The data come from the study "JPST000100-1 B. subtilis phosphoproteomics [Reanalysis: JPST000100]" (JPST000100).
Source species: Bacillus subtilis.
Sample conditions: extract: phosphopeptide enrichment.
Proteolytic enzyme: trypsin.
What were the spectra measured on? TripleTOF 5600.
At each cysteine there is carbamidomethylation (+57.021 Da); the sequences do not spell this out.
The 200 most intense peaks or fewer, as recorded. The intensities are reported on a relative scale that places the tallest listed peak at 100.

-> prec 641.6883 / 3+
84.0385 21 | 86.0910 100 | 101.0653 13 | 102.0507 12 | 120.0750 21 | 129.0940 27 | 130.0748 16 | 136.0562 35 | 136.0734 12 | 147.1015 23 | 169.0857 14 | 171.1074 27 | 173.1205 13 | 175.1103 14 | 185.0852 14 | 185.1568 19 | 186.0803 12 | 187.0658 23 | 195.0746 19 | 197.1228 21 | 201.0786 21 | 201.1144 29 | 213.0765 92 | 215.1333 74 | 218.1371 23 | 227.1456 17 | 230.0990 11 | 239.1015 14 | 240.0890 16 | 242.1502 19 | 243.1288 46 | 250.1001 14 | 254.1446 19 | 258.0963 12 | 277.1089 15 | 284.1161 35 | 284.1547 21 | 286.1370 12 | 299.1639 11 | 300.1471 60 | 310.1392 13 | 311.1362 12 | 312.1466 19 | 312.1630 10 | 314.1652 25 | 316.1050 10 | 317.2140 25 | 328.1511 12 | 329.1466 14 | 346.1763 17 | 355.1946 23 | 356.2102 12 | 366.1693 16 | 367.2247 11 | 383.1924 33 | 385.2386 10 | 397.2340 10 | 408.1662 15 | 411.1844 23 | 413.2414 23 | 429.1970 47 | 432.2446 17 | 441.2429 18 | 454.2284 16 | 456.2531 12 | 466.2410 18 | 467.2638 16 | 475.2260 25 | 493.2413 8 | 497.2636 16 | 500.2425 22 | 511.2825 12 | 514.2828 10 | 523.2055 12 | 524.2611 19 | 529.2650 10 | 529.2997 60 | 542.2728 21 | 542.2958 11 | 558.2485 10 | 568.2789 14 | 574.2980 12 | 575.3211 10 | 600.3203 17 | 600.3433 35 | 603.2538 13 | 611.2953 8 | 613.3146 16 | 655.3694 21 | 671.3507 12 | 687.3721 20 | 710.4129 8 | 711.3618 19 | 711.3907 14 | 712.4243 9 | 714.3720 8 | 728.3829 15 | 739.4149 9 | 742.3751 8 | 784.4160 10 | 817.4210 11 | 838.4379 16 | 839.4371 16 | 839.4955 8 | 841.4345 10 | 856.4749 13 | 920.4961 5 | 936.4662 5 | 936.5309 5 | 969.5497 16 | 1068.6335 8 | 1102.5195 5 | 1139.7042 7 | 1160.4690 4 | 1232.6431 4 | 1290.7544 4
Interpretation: IELGEIEAVIQQAPDVAK, 0.99
Formula: C85H143N21O29 | Calculated monoisotopic mass: 1922.0361 Da | Mass error: +3.6 ppm | Explained intensity: 16% | From protein: Surfactin synthase subunit 1 (srfAA, P27206) | Species: Bacillus subtilis
Fragment matches:
529.2997	y5+
600.3433	y6+
317.2140	y3+
413.2414	b4+
655.3694	b6+
542.2728	b5+
524.2611	b5-H2O+
711.3618	y7-NH3+
432.2446	y4+
838.4379	y8-H2O+
839.4371	y8-NH3+
969.5497	y9+
728.3829	y7+
101.0653	y2-NH3++
511.2825	y5-H2O+
784.4160	b7+